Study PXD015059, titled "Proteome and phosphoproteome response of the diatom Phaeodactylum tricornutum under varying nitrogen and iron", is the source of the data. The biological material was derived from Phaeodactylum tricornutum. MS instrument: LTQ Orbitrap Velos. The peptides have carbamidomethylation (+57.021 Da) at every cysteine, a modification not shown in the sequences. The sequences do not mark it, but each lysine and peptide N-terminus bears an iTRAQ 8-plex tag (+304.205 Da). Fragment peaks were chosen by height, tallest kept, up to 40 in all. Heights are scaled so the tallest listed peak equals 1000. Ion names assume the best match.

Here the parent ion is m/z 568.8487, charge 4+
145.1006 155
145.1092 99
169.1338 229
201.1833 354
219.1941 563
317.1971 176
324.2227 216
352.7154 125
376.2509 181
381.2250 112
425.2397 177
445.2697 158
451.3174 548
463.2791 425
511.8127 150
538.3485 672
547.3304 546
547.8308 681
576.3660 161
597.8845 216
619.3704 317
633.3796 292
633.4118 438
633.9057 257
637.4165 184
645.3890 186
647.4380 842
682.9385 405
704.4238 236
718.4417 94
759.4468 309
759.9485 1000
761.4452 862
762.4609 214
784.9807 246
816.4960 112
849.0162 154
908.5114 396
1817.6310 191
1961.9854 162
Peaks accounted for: 451.3174 = y1+ | 647.4380 = y3+ | 324.2227 = y3++ | 762.4609 = y4+ | 597.8845 = y5++ | 633.4118 = y6++ | 682.9385 = y7++ | 784.9807 = y9++ | 547.3304 = y10+++ | 849.0162 = y11++ | 376.2509 = b1+ | 463.2791 = b2+ | 576.3660 = b3+ | 633.3796 = b4+ | 704.4238 = b5+ | 761.4452 = b6+ | 908.5114 = b7+ | 445.2697 = b2-H2O+ | 619.3704 = AKD internal | 645.3890 = KDP internal | 718.4417 = VAKD internal | 633.9057 = y6++ M+1
Call: ASIGAGFVAKDPVK
Reliability: almost certain, 99%
Not ruled out: -
Mods: only the fixed ones | Chemical formula: C83[13C]21H174N25[15N]3O27 | Theoretical neutral mass: 2271.3719 Da | Precursor error: -2.7 ppm | Intensity explained: 58% | Neutral mass: 2271.366 Da | Residues the ladder does not order: P12-V13